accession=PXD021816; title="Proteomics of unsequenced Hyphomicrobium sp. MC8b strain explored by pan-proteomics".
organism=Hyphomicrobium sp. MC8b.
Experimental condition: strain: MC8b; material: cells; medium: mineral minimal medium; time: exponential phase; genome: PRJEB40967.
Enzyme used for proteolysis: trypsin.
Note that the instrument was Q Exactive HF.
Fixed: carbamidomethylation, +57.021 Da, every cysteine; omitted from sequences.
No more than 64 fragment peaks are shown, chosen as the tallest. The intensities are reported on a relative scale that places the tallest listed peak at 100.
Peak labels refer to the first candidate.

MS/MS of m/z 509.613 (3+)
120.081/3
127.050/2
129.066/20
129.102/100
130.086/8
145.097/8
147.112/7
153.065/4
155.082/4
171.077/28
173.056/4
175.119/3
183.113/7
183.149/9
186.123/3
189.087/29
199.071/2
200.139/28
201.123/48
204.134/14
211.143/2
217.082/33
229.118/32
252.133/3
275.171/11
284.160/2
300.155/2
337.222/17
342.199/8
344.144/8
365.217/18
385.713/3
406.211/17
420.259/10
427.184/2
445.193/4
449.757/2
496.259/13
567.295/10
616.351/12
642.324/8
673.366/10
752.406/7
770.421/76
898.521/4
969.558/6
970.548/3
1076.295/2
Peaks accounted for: 147.11 is y1 +K, 204.13 is y2 +G, 275.17 is y3 +A, 406.21 is y4 +M, 616.35 is y6 +PI, 673.37 is y7 +G, 770.42 is y8 +P, 385.71 is y8^2+, 898.52 is y9 +K, 449.76 is y9^2+, 969.56 is y10 +A, 217.08 is b2 +TD, 445.19 is b4 +ID, 129.10 is y1-H2O, 130.09 is y1-NH3, 186.12 is y2-H2O, 199.07 is b2-H2O, 427.18 is b4-H2O, 496.26 is b10-NH3^2+, 189.09 is a2, 252.13 is int PGP, 300.16 is int DIA, 342.20 is int IDI, 344.14 is int DID, 365.22 is int PGPI, 567.30 is int PGPIMA
Candidates, best first:
1. TDIDIAKPGPIMAGK, probability 99%
Calculated monoisotopic mass: 1525.8174 Da
Intensity explained: 62%
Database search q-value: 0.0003
Precursor neutral mass: 1525.817 Da
Residues whose order the peaks leave open: T1-D2, I3-D4, P10-I11